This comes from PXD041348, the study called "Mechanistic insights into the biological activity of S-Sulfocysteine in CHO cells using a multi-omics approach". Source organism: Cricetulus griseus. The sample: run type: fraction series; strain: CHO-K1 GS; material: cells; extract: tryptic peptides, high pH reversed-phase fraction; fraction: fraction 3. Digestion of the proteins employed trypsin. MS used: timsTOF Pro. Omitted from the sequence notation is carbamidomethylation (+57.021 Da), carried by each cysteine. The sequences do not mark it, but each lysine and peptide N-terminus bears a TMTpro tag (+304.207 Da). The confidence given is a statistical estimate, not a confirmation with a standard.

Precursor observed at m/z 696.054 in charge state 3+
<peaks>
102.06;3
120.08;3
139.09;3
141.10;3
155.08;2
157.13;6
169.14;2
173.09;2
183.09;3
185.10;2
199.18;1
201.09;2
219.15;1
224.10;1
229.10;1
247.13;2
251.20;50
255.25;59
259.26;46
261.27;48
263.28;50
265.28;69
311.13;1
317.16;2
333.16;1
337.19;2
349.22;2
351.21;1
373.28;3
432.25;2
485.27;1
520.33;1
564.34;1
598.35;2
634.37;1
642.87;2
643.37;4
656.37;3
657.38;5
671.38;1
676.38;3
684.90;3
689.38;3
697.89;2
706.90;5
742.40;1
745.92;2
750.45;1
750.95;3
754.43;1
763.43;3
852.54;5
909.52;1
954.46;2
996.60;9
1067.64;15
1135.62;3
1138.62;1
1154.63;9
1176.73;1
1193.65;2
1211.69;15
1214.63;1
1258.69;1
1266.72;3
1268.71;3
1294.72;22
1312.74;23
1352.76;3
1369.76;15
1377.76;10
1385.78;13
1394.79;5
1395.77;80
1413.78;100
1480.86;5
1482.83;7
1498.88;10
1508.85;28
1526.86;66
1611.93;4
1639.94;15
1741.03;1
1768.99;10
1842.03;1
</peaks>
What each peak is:
mz,ion
247.13,y(2) +LD
852.54,b(2) +KD
996.60,b(4) +GS
1067.64,b(5) +A
1211.69,b(7) +SG
1312.74,b(8) +T
1413.78,b(9) +T
1526.86,b(10) +L
1639.94,b(11) +L
1768.99,b(12) +E
1294.72,b(8)-H2O
1395.77,b(9)-H2O
1508.85,b(10)-H2O
1385.78,a(9)
1498.88,a(10)
Putative IDs:
#1 KDGSASGTTLLEALD, 99%
Calculated monoisotopic mass: 2085.1451 Da | Share of listed intensity explained: 45% | Backbone bonds with an ion: 10 of 14 | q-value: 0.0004 | Observed mass: 2085.140 Da | Residues whose order the peaks leave open: K1-D2, G3-S4, S6-G7, L14-D15